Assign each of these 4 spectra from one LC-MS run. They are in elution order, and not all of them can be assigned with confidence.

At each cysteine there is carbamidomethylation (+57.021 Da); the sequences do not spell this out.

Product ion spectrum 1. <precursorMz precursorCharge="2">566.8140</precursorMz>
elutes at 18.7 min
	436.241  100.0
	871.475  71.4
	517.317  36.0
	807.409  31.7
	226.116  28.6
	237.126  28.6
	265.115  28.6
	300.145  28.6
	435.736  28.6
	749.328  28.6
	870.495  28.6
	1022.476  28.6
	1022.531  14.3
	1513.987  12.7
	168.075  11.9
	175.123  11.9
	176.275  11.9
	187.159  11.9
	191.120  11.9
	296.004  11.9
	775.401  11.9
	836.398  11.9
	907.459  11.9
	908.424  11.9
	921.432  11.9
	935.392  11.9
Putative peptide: no reliable match
Measured neutral mass: 1131.613 Da

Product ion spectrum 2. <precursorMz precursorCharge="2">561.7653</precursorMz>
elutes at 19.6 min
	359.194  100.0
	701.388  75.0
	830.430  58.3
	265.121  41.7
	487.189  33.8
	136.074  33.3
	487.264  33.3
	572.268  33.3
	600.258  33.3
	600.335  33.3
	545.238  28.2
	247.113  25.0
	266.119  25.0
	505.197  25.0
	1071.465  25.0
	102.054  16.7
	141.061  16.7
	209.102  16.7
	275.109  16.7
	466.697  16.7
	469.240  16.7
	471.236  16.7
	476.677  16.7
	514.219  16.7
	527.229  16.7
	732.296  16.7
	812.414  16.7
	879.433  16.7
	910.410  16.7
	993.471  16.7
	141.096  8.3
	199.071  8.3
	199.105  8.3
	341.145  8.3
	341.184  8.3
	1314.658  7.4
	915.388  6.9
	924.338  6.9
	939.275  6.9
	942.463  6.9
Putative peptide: EYETLQPDK (good)
Elemental formula: C49H75N11O19
Theoretical neutral mass: 1121.5241 Da
Intensity explained: 48%
Protein: Pyridoxamine 5'-phosphate oxidase family protein (LOC101495584, V9PIY4)
Measured neutral mass: 1121.516 Da
Residues whose order the peaks leave open: L5-Q6, P7-K9
Fragment assignments: 102.054 [a1] | 136.074 [imm. Y] | 265.121 [a2] | 341.145 [internal QPD] | 341.184 [y3-H2O] | 359.194 [y3] | 469.240 [y4-H2O] | 505.197 [b4-H2O] | 600.335 [y5] | 701.388 [y6] | 812.414 [y7-H2O] | 830.430 [y7] | 993.471 [y8]

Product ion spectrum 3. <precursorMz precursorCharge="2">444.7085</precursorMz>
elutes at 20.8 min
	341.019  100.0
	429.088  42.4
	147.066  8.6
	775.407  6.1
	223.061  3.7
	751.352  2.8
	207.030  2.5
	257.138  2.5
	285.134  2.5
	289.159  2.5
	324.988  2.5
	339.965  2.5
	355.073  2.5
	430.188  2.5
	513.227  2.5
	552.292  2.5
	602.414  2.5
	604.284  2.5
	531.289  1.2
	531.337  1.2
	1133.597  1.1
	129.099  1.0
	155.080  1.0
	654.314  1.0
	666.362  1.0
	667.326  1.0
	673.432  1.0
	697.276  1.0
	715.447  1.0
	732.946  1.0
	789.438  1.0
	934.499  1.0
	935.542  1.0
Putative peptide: unidentified
Measured neutral mass: 887.402 Da

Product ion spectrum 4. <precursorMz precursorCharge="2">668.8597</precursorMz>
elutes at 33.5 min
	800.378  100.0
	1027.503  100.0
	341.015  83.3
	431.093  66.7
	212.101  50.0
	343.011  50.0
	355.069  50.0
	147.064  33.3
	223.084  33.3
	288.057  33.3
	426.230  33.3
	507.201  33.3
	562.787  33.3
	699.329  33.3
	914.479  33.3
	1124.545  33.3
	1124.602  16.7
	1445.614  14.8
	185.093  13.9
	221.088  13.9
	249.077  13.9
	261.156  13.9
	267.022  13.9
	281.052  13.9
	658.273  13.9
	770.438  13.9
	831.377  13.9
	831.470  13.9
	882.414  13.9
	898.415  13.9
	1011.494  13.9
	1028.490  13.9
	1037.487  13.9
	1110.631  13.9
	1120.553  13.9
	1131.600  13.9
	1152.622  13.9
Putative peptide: VIPNLTFEEFK (fair)
Measured neutral mass: 1335.705 Da
Fragment assignments: 426.230 [internal PNLT] | 562.787 [y9(2+)] | 699.329 [y5] | 800.378 [y6] | 914.479 [b8] | 1027.503 [y8] | 1124.545 [y9]

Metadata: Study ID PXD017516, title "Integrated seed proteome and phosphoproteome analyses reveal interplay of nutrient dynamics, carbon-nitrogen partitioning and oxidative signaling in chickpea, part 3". In terms of species, the sample is from Cicer arietinum. Phosphoproteome study of chickpea seeds across three sequential developmental phases (nutrient synthesis, accumulation and utilization), spanning the photoheterotrophic developing seed to mature and germinating seeds. TiO2-enriched phosphopeptides from each phase were analysed in triplicate. The digesting enzyme was trypsin. Data acquired on TripleTOF 6600.